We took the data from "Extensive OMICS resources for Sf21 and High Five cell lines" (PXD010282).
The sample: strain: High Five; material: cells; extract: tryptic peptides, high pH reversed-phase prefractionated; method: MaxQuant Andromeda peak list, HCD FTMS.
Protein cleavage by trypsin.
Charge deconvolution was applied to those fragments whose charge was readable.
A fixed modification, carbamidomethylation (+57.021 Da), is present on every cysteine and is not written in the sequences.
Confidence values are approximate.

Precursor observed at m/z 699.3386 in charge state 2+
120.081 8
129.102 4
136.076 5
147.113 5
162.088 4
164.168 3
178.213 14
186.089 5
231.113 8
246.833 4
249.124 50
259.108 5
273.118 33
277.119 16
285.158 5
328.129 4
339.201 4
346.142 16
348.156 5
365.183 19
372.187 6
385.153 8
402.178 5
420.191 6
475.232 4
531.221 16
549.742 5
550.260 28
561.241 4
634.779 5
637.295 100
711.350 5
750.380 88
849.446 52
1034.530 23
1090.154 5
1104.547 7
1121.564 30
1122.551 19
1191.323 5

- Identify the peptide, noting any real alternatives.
  EFSGQVISGQW(+31.99)K
Probability: 90%

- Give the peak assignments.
  637.295: y5+, 750.380: y6+, 849.446: y7+, 249.124: a2+, 273.118: internal SGQ, 1121.564: y10+, 550.260: y4+, 1034.530: y9+, 365.183: y2+, 277.119: b2+, 531.221: b5-H2O+, 346.142: b3-H2O+, 120.081: Imm-F, 372.187: internal SGQV, 420.191: internal FSGQ, 186.089: internal GQ, 147.113: y1+, 259.108: b2-H2O+, 285.158: internal GQV, 348.156: y2-NH3+, 475.232: y3-H2O+, 129.102: y1-H2O+

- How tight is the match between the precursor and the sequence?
  Theoretical m/z = 699.3384, thus error = +0.3 ppm.

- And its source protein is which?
  Glucose-6-phosphate isomerase (SFRICE_020782, A0A2H1W7Y5, Spodoptera frugiperda), residues 163 to 174; the same sequence is also encoded elsewhere (other genes: 3).